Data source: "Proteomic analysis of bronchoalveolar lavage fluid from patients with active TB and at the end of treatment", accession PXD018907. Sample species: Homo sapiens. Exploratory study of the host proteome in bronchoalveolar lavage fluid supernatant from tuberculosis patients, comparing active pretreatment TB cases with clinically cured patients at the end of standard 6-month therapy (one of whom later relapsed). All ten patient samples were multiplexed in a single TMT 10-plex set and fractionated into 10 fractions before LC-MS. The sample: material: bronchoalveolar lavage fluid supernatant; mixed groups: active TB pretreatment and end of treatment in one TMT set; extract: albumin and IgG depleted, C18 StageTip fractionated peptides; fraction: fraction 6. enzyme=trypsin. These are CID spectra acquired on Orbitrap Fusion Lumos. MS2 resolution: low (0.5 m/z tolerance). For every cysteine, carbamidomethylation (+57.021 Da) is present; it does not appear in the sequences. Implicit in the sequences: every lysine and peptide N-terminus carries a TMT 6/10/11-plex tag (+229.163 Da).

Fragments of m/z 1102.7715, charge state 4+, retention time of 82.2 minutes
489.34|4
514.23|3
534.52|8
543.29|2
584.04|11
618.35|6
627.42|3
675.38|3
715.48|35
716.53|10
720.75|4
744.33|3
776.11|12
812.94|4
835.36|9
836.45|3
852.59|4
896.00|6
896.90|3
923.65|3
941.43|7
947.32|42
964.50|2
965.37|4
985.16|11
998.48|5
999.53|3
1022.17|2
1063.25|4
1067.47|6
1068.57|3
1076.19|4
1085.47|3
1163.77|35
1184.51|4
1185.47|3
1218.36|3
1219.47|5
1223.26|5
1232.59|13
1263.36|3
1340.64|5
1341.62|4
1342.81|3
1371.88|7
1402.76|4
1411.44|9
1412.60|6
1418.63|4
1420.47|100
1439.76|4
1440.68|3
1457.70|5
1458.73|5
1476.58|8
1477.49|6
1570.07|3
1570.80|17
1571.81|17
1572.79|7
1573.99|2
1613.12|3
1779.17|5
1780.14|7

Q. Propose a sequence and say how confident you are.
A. DLCGCYSVSSVLPGCAQPWNHGETFTCTAAHPELK
Assignment confidence: high
Not ruled out: n/a

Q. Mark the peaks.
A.
mz,ion
489.34,y2 +LK
715.48,y4 +PE
852.59,y5 +H
923.65,y6 +A
896.00,y14 2+
964.50,y15 2+ +H
776.11,y18 3+ +PWN
1476.58,y24 2+
675.38,b4
835.36,b5 +C
998.48,b6 +Y
1085.47,b7 +S
1184.51,b8 +V
1457.70,b11 +SSV
1570.80,b12 +L
1402.76,b23 2+
1411.44,y23-NH3 2+
1067.47,b7-H2O
1340.64,b10-H2O
1439.76,b11-H2O
716.53,y4 isotope
836.45,b5 isotope
999.53,b6 isotope
1068.57,b7-H2O isotope
1185.47,b8 isotope
1341.62,b10-H2O isotope
1440.68,b11-H2O isotope
1458.73,b11 isotope
1571.81,b12 isotope